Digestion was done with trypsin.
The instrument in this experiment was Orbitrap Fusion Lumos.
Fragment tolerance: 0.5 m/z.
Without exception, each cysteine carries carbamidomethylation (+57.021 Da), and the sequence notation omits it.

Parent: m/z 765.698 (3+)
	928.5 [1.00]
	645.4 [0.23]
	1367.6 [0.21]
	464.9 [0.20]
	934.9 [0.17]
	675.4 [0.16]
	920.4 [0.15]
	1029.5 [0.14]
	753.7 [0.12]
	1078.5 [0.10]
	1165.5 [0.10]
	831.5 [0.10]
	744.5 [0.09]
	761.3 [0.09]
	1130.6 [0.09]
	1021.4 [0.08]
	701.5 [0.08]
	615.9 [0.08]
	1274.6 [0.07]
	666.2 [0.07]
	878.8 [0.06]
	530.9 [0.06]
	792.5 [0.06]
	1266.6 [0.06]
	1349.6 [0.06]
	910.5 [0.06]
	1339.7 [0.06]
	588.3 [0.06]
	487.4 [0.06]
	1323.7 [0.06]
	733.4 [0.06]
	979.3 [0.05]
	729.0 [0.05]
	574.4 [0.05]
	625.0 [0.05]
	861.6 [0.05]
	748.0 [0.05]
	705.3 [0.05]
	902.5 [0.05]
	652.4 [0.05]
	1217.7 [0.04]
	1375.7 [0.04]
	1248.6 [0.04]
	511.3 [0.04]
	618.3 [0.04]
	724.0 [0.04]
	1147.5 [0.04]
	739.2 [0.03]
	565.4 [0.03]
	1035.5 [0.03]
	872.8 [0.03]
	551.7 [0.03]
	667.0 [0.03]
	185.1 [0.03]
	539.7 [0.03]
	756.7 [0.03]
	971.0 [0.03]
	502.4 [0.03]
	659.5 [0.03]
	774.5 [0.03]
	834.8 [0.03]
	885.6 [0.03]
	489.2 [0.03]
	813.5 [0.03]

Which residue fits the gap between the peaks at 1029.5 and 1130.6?
The gap comes to 101.1. The residue that fits is threonine (T), residue mass 101.0.

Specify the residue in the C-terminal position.
Arginine (R).

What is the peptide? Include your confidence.
- SRTGSESSQTGSTTPSVGTGPTGR | confident

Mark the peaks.
y10 = 928.5, y7 = 645.4, b14 = 1367.6, y10²⁺ = 464.9, b14-H2O²⁺ = 675.4, b9 = 920.4, y11 = 1029.5, b11 = 1078.5, b12 = 1165.5, y9 = 831.5, y8 = 744.5, y12 = 1130.6, b10 = 1021.4, y14 = 1274.6, b8 = 792.5, b13 = 1266.6, b14-H2O = 1349.6, y10-H2O = 910.5, y6 = 588.3, y5 = 487.4, b7 = 705.3, b9-H2O = 902.5, y13 = 1217.7, y15 = 1375.7, b13-H2O = 1248.6, b10²⁺ = 511.3, b6 = 618.3, b12-H2O = 1147.5, b5 = 489.2, y9-H2O = 813.5